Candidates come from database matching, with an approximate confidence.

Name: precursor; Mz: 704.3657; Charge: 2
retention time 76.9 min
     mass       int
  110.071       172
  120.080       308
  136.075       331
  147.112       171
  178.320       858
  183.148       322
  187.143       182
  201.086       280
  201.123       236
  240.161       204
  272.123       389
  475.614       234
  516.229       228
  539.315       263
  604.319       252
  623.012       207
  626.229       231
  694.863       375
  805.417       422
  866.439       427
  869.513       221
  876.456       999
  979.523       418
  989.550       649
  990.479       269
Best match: AEAFIAAYSSHLK
Match confidence: very high
Formula: C65H98N16O19
Monoisotopic mass: 1406.7194 Da
Precursor mass error: -1.8 ppm
Explained intensity: 38%
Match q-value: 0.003
Precursor neutral mass: 1406.717 Da
Cleavage: one end was not made by the enzyme
Order not fixed by the main ion series: A1-E2, F4-I5, A7-L12
Annotated peaks: 110.071 -> imm. H, 120.080 -> imm. F, 136.075 -> imm. Y, 147.112 -> y1, 201.086 -> b2, 272.123 -> b3, 604.319 -> y11^2, 805.417 -> y7, 876.456 -> y8

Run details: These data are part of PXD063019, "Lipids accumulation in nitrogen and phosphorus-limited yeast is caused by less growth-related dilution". The study covers Yarrowia lipolytica and Rhodotorula toruloides. Sample conditions: strain: IFO0880; material: cells; method: label-free data-dependent acquisition, Orbitrap Fusion Lumos. Peptides were generated by digestion with trypsin. Fragmented using HCD.